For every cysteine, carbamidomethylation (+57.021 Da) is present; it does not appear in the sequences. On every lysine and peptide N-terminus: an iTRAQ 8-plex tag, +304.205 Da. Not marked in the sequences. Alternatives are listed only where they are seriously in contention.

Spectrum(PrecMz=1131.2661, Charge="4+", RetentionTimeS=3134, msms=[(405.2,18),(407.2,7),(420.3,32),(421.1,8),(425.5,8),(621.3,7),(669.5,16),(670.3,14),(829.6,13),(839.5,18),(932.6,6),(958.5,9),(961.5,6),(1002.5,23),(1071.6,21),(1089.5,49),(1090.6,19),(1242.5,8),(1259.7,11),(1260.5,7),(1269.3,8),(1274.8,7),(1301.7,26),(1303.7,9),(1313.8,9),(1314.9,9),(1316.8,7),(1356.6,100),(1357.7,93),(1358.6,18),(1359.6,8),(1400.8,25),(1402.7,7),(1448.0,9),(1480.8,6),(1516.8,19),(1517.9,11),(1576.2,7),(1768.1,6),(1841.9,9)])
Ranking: {"DGTFNYSPDVYCTKYDEATGLCPEGDECPFLHR": "90%"}
Monoisotopic mass: 4521.0449 Da
Precursor mass error: -2.1 ppm
Cleavages seen: 13 of 32
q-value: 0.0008
Peak annotations: {"420.3": "b1", "421.1": "b1+i", "425.5": "y3", "621.3": "y10-18^2", "669.5": "y5", "829.6": "y6", "839.5": "b5", "958.5": "y7", "1002.5": "b6", "1071.6": "b7-18", "1089.5": "b7", "1090.6": "b7+i", "1242.5": "y10-17", "1259.7": "y10", "1260.5": "y10+i", "1301.7": "b9", "1356.6": "y11", "1357.7": "y11+i", "1400.8": "b10", "1516.8": "y12", "1517.9": "y12+i", "1841.9": "y16-17"}

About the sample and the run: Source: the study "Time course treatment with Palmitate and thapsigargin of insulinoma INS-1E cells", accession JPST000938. In terms of species, the sample is from Rattus rattus. Proteins digested, iTRAQ 8-plex labelled, pooled, fractionated by liquid chromatography (fractions each run separately), analysed by LC-MS/MS on LTQ Orbitrap Velos. The sample: material: INS-1E insulinoma cells; strain: INS-1E. Enzyme used for proteolysis: trypsin. Instrument used: LTQ Orbitrap Velos. Fragmentation used: CID. Fragment tolerance: 0.5 m/z.